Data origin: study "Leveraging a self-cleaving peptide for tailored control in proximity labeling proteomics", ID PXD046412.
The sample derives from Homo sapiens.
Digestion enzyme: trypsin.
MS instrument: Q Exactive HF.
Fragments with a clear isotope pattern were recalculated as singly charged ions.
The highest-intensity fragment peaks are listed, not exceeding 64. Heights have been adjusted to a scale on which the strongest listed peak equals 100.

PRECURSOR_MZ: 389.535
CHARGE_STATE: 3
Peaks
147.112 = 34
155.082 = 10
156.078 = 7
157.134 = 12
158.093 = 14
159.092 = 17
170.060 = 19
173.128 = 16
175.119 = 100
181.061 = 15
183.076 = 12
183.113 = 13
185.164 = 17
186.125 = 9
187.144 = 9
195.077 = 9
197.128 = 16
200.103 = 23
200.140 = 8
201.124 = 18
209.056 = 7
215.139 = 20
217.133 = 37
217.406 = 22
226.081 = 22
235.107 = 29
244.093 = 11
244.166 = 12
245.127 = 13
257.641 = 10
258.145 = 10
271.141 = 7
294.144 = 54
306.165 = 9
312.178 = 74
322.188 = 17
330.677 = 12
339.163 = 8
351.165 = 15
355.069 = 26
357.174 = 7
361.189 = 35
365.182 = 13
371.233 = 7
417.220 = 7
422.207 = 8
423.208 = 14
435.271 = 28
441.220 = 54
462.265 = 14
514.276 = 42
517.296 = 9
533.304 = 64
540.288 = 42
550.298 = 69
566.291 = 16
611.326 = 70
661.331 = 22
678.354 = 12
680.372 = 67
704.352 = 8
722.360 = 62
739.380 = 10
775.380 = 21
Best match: ENLAQAVEHR
ID confidence: near certain
Explained intensity: 36% | Source protein: Golgin subfamily B member 1 (GOLGB1, Q14789) | Location: 2061-2070 | Protein's organism: Homo sapiens
Explained peaks: y1-NH3 = 158.093; y1 = 175.119; b2-H2O = 226.081; b2 = 244.093; int(AQA) = 271.141; y5++ = 306.165; y2 = 312.178; b3-H2O = 339.163; b3 = 357.174; y6-H2O++ = 361.189; y3-H2O = 423.208; y3 = 441.220; y4 = 540.288; y5 = 611.326; y6-NH3 = 722.360; y6 = 739.380